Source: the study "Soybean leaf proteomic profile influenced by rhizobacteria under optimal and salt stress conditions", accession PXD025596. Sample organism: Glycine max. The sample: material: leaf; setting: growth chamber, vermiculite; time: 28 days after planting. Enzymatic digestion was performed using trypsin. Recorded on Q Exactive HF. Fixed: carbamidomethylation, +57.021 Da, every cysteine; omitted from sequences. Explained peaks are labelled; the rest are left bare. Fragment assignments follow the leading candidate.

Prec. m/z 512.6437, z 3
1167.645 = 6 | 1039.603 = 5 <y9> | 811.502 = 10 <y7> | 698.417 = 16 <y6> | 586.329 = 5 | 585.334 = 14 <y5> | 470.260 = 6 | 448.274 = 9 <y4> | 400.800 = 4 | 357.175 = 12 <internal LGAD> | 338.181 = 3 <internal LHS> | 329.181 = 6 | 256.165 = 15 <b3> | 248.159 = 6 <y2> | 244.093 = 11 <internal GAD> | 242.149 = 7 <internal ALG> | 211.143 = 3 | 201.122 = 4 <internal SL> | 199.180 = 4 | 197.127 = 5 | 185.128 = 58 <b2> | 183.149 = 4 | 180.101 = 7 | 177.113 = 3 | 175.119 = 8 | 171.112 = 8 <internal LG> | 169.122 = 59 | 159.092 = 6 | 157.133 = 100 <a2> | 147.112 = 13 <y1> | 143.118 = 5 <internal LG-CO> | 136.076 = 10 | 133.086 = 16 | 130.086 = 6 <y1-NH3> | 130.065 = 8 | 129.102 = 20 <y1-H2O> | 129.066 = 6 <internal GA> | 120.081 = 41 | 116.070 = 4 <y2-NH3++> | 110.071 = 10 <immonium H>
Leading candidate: ALALGADLILHSLTK
Reliability: 99%
Runners-up: n/a
Modified residues: none; Molecular formula: C70H122N18O20; Calculated monoisotopic mass: 1534.9083 Da; Mass error: +0.6 ppm; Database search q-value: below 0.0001